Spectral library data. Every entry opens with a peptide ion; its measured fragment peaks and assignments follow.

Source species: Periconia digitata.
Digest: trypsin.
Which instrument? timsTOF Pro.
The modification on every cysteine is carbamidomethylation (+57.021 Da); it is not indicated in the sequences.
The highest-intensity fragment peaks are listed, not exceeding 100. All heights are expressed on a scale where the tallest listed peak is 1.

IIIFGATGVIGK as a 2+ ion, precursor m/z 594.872
118.651  0.021
226.112  0.018
227.174  0.054 <b2>
229.115  0.019
258.141  0.015 <int TGV>
318.216  0.018
325.183  0.021
331.182  0.040
340.253  0.014 <b3>
343.198  0.019 <y8-NH3^2+>
391.164  0.022
416.279  0.017 <y4>
417.191  0.018
426.236  0.022
430.193  0.030
432.270  0.015
448.218  0.018
457.224  0.020
459.342  0.012
469.217  0.024
473.300  0.139 <y5>
487.326  0.017 <b4>
502.297  0.018
505.241  0.073
525.282  0.023
533.266  0.034
537.231  0.032
540.223  0.027
540.307  0.019
542.330  0.010
544.312  0.018
547.279  0.026
556.306  0.017
565.288  0.013
565.764  0.026
573.302  0.012
574.350  0.099 <y6>
587.241  0.041
601.352  0.033
618.318  0.113
628.318  0.037
645.398  0.051 <y7>
647.395  0.038
680.336  0.025
681.506  0.024
687.375  0.038
689.287  0.015
702.412  0.700 <y8>
704.417  0.067
715.380  0.017
728.448  0.017
731.401  0.055
732.410  0.135
742.447  0.018
747.421  0.018
759.438  0.028
761.448  0.023
768.420  0.017
778.459  0.022
830.466  0.013
831.425  0.047
847.654  0.026
849.477  0.794 <y9>
872.518  0.016 <b9>
873.548  0.031
875.493  0.018
886.446  0.027
913.484  0.014
933.525  0.026
940.517  0.017
946.570  0.016
960.508  0.034
962.284  0.011
962.470  0.029
962.568  1.000 <y10>
972.023  0.011
996.498  0.011
1067.546  0.059
1075.631  0.024 <y11>
1076.662  0.056
1088.632  0.022
1188.632  0.065
1398.721  0.049
1698.868  0.065
ID confidence: 99%

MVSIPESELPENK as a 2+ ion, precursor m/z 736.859
215.122  0.026
228.124  0.022
300.133  0.128 <b3-H2O>
318.143  0.077 <b3>
340.174  0.021
357.165  0.056
403.225  0.031
404.241  0.023
411.196  0.033
413.221  0.090 <b4-H2O>
415.213  0.029
425.165  0.022
431.228  0.079 <b4>
440.222  0.024
443.227  0.035
453.229  0.020
470.256  0.040
484.248  0.078
487.244  0.078 <y4>
510.252  0.030
512.261  0.023
521.753  0.149 <y9^2+>
526.238  0.022
530.238  0.021
539.195  0.033
557.298  0.061
558.233  0.025
571.305  0.022
582.285  0.042
598.762  0.021
600.332  0.044 <y5>
621.801  0.036 <y11^2+>
626.260  0.034
631.249  0.023
644.257  0.032
646.334  0.043
663.823  0.042
670.306  0.027
671.350  0.035 <y12^2+>
698.375  0.051
727.825  0.081
729.279  0.041
732.337  0.039
738.675  0.074
758.431  0.035
816.407  0.036 <y7>
817.429  0.085
818.469  0.030
821.349  0.020
828.376  0.062
829.469  0.074
832.435  0.043
856.393  0.047
858.366  0.047
874.492  0.186
875.867  0.022
876.370  0.074
876.501  0.040
885.399  0.021
892.906  0.090
919.468  0.137
927.437  0.021 <y8-H2O>
944.487  0.029
945.442  0.061 <y8>
948.940  0.022
954.425  0.034
971.445  0.034
989.410  0.043
1004.456  0.025
1006.499  0.172
1024.451  0.028
1042.497  0.838 <y9>
1044.501  0.054
1115.480  0.049
1116.482  0.525
1119.581  0.045
1121.377  0.048
1125.538  0.021
1143.590  0.049
1229.564  0.068
1230.680  0.031
1242.611  0.120 <y11>
1244.600  0.020
1248.635  0.051
1285.563  0.070
1287.514  0.029
1355.586  0.111
1428.644  0.085
1455.737  0.226
1458.734  0.090
1472.717  1.000 <parent>
1475.748  0.396
1583.712  0.126
1654.741  0.239
1766.806  0.066
1783.801  0.268
1785.798  0.077
1896.872  0.195
2024.929  0.277
2096.969  0.086
ID confidence: 99%

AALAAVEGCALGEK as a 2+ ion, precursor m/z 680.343
242.153  0.029
257.157  0.043
299.097  0.036
299.202  0.065
310.166  0.031
327.206  0.318 <b4>
329.204  0.057
333.166  0.024
353.221  0.084
356.226  0.028
358.612  0.028
370.236  0.148
374.203  0.050
384.216  0.066
385.224  0.022
398.238  0.165 <b5>
424.138  0.036
426.264  0.071
427.201  0.048
434.198  0.046
446.260  0.034 <y4>
459.112  0.053
469.308  0.095 <a6>
471.160  0.018
482.199  0.055
484.280  0.024
497.301  0.105 <b6>
500.873  0.022
510.280  0.042
511.316  0.051
513.261  0.042
517.289  0.047 <y5>
527.280  0.046
536.259  0.035
543.289  0.036
548.276  0.064
555.306  0.048
558.236  0.072
560.527  0.077
565.772  0.067
568.293  0.058
589.250  0.035
598.351  0.075
602.293  0.049
605.802  0.025
607.298  0.080
609.812  0.027
613.753  0.026
623.772  0.059
626.332  0.089
627.292  0.023
628.347  0.034
643.345  0.049
657.297  0.040
662.777  0.051
672.328  0.061
677.324  0.168 <y6>
678.309  0.023
689.378  0.031
689.759  0.042
704.258  0.037
734.346  0.688 <y7>
736.343  0.060
744.375  0.035
752.380  0.041
794.809  0.045
797.485  0.237
798.384  0.031
814.396  0.045
846.369  0.074 <y8-NH3>
863.383  1.000 <y8>
863.593  0.047
887.379  0.037
906.446  0.054
922.456  0.020
930.413  0.036
955.435  0.037
960.410  0.045
962.455  0.865 <y9>
969.526  0.051
976.538  0.041
986.944  0.032
989.488  0.060
990.342  0.027
999.523  0.048
1021.464  0.039
1029.517  0.031
1033.486  0.952 <y10>
1036.499  0.053
1062.555  0.038
1086.520  0.105 <y11-H2O>
1104.525  0.444 <y11>
1106.754  0.022
1109.337  0.038
1114.498  0.036
1173.392  0.028
1199.608  0.186 <y12-H2O>
1217.610  0.174 <y12>
1362.669  0.249
1688.725  0.062
ID confidence: 99%

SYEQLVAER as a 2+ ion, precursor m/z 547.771
203.098  0.013
223.102  0.055 <a2>
289.127  0.016
289.849  0.015
294.174  0.022 <y5^2+>
299.058  0.010
336.158  0.021
340.165  0.010
341.645  0.013
353.179  0.024 <int EQL-H2O>
354.177  0.011
371.188  0.028 <int EQL>
375.193  0.100 <y3>
379.154  0.010
380.141  0.062 <b3>
392.166  0.021
396.110  0.023
396.201  0.010
397.152  0.014
413.184  0.013
415.125  0.019
425.230  0.011
445.170  0.010
452.244  0.036
454.207  0.012
462.724  0.028
474.260  0.327 <y4>
490.204  0.037
495.559  0.017
500.259  0.014
507.257  0.066
508.248  0.034
510.267  0.012
510.705  0.014
520.733  0.032
523.285  0.011
525.749  0.019
526.198  0.027
530.263  0.038
535.240  0.026
538.740  0.050
539.230  0.074
539.751  0.137
541.269  0.018
551.322  0.014
562.257  0.017
570.208  0.019
587.344  0.495 <y5>
593.283  0.032 <a5>
602.298  0.097
605.315  0.030
607.267  0.011
621.286  0.053 <b5>
635.335  0.013
637.217  0.013
645.359  0.011
663.347  0.091
664.286  0.176
668.301  0.014
681.366  0.010
685.300  0.014
697.399  0.036 <y6-H2O>
698.376  0.117 <y6-NH3>
703.326  0.012 <b6-NH3>
715.406  0.578 <y6>
720.371  0.018
722.314  0.011
739.261  0.012
759.451  0.011
764.832  0.022
773.359  0.037 <b7-H2O>
774.397  0.068
788.328  0.014
792.388  0.099
806.285  0.010
809.411  0.011
811.356  0.223
812.348  0.031
815.371  0.012
826.439  0.054 <y7-H2O>
827.429  0.118 <y7-NH3>
829.396  0.014
844.336  0.011
844.446  1.000 <y7>
847.466  0.015
854.388  0.011
889.380  0.016
907.414  0.117
924.433  0.087
926.445  0.011
929.395  0.064
940.425  0.013
946.438  0.024
982.449  0.011
1006.478  0.076
1007.501  0.028 <y8>
1017.482  0.028
1034.454  0.018
1094.553  0.091
1688.293  0.010
ID confidence: 99%